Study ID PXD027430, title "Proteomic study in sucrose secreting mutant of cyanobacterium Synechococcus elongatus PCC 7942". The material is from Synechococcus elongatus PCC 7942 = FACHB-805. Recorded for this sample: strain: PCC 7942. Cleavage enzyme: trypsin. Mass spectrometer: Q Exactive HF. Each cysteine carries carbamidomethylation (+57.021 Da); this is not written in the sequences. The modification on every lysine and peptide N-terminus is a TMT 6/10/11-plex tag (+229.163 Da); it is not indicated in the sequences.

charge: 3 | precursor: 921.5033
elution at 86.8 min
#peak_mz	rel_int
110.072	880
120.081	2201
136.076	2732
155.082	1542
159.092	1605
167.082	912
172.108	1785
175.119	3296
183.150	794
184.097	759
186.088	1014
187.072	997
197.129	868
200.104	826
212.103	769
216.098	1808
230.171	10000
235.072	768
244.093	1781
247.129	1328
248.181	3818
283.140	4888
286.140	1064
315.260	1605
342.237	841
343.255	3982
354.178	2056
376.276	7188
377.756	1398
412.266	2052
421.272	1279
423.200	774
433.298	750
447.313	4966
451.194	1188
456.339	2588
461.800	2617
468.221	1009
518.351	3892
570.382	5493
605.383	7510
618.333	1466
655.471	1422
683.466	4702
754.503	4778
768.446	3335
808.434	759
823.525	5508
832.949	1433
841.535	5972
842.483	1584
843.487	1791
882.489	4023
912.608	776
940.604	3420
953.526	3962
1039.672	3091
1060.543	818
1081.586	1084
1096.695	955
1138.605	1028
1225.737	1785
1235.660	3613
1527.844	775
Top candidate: IINIASVVGEMGNPGQANYSAAK [99%]
Mods: only the fixed ones | Error: +1.5 ppm | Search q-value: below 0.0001 | Order taken from the database: M11-N13
Peaks accounted for: immonium Y at 136.076, int(PG) at 155.082, int(QA-CO) at 172.108, int(GQ) at 186.088, int(GE) at 187.072, int(QA) at 200.104, int(NP) at 212.103, intact tag at 230.171, int(PGQ) at 283.140, int(VGE) at 286.140, a1+ at 315.260, b1+ at 343.255, int(PGQA) at 354.178, y1+ at 376.276, y2+ at 447.313, b2+ at 456.339, int(PGQAN) at 468.221, y3+ at 518.351, b3+ at 570.382, y4+ at 605.383, y10++ at 618.333, a4+ at 655.471, b4+ at 683.466, b5+ at 754.503, y5+ at 768.446, b6-H2O+ at 823.525, b6+ at 841.535, y6+ at 882.489, a7+ at 912.608, b7+ at 940.604, y7+ at 953.526, b8+ at 1039.672, y8+ at 1081.586, b9+ at 1096.695, y9+ at 1138.605, b10+ at 1225.737, y10+ at 1235.660, b13+ at 1527.844